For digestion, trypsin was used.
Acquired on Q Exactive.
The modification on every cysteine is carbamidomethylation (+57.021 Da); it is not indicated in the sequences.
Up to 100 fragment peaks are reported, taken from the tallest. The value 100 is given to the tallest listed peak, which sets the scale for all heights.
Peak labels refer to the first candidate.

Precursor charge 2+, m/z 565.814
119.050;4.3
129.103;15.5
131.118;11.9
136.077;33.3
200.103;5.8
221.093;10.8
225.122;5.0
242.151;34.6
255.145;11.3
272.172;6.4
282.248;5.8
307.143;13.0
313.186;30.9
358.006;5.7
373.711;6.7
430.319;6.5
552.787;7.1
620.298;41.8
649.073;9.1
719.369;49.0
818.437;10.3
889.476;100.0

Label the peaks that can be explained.
200.103  internal-QA
225.122  b2-NH3
242.151  b2
255.145  y2-NH3
272.172  y2
313.186  b3
620.298  y6
719.369  y7
818.437  y8
889.476  y9

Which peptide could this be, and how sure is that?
{"IQAVVSSSSPR": "99%"}